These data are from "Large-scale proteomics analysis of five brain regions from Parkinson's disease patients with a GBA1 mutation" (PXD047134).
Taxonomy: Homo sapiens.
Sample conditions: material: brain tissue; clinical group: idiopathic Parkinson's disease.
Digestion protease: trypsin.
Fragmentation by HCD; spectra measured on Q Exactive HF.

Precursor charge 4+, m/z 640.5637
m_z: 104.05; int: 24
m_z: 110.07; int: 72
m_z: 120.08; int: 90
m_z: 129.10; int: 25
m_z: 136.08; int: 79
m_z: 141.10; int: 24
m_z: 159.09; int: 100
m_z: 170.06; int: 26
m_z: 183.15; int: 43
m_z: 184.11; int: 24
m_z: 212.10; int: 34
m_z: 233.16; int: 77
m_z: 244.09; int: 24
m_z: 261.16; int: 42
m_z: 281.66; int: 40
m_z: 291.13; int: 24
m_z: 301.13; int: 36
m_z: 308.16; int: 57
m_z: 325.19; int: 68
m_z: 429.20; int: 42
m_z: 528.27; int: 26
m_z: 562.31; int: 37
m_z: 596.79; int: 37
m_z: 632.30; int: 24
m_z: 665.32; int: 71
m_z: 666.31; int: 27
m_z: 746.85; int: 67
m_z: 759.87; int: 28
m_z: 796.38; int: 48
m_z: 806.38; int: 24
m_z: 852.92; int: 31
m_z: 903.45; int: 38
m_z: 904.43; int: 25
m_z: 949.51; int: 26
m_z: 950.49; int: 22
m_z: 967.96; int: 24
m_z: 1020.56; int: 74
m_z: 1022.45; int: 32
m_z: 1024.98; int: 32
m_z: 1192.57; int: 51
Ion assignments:
- immonium M, 104.05
- immonium H, 110.07
- y1-H2O, 129.10
- immonium Y, 136.08
- immonium W, 159.09
- a2, 184.11
- b2, 212.10
- int(NE), 244.09
- y4++, 281.66
- int(WN), 301.13
- b3-NH3, 308.16
- b3, 325.19
- y4, 562.31
- y10++, 596.79
- y11++, 665.32
- y12++, 746.85
- y13++, 796.38
- y6, 806.38
- y14++, 852.92
- y15++, 903.45
- y16++, 967.96
- y8, 1022.45
- y17++, 1024.98
- y10, 1192.57
Match: NPIWNETLVYHGITDEDMQRK, 0.99
Modified residues: none
Formula: C112H171N31O36S
Theoretical neutral mass: 2558.2224 Da
Bonds covered: 13 of 20
Organism: Homo sapiens
Precursor neutral mass: 2558.226 Da